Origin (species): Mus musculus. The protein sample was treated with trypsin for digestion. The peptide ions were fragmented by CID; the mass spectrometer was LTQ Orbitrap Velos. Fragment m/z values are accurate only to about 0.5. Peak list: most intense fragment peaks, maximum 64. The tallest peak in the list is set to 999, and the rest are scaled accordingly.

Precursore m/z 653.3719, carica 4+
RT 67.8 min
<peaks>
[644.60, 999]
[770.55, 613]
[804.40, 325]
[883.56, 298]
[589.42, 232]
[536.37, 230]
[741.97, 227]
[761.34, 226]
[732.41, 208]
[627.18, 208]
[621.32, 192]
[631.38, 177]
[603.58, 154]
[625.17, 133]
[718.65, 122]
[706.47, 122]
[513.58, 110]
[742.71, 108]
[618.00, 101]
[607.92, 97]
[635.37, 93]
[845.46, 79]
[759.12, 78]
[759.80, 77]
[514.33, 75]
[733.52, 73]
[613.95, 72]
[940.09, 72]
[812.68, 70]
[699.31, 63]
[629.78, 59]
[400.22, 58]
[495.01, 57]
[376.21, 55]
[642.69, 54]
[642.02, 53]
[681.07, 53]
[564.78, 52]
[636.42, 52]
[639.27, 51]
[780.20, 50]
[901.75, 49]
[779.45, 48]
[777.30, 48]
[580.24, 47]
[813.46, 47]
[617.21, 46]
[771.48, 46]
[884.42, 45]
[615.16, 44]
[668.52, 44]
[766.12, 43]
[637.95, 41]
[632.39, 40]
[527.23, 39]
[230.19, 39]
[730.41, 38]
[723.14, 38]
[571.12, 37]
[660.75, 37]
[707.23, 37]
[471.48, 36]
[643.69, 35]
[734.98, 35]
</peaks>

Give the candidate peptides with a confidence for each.
(+229.16)-HIQLLVHGVGQAGPEITDELVR
Probability correct: 99%

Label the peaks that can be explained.
631.38: y5
732.41: y6
845.46: y7
706.47: b11++
741.97: b12++
770.55: b13++
883.56: b15++
589.42: b15+++
940.09: b16++
627.18: b16+++
632.39: y5 M+1
733.52: y6 M+1

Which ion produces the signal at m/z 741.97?
The peak at m/z 741.97 belongs to b12++, i.e. the first 12 residues (HIQLLVHGVGQA), charge 2+.

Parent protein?
KICSTOR complex protein SZT2 (Szt2, A2A9C3), residues 2157 to 2178 (not unique: other genes encoding it, 1).

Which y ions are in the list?
y5, y6 and y7.

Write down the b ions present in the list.
b11, b12, b13, b15 and b16.